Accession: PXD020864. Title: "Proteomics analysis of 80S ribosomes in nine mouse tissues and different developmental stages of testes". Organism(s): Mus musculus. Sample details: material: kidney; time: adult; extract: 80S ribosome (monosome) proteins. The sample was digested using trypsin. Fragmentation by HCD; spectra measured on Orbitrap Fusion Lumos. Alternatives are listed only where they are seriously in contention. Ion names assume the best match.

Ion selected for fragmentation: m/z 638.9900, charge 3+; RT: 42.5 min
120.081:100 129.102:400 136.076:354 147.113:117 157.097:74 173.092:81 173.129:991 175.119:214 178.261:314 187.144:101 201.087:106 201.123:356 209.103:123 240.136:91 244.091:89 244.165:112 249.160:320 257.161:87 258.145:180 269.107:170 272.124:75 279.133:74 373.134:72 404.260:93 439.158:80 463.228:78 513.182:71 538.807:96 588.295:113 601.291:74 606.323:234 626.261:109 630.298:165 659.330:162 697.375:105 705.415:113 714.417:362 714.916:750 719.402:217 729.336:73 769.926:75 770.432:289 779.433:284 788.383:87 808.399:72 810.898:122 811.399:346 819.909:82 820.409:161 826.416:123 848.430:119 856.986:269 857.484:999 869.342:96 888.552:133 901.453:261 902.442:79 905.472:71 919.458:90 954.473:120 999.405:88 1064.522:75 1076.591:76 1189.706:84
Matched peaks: 129.102 (y1-H2O), 136.076 (Imm-Y), 811.399 (y13-NH3(2+)), 249.160 (a2), 901.453 (y14(2+)), 258.145 (y2-NH3), 820.409 (y13(2+) M+1), 826.416 (y6), 810.898 (y13-H2O(2+)), 954.473 (y7), 848.430 (b7), 147.113 (y1), 697.375 (y5), 257.161 (y2-H2O), 819.909 (y13(2+)), 601.291 (b10-NH3(2+)), 808.399 (y6-H2O)
Call: LYQEKDALQEMYKQK
Probability correct: 99%
Elemental formula: C85H135N21O27S
Intensity explained: 26%
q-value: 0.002
Protein match: 1-acyl-sn-glycerol-3-phosphate acyltransferase gamma (Agpat3, Q9D517)
Location: 277-291
Measured neutral mass: 1913.948 Da
Order not fixed by the main ion series: Q3-A7, M11-Q14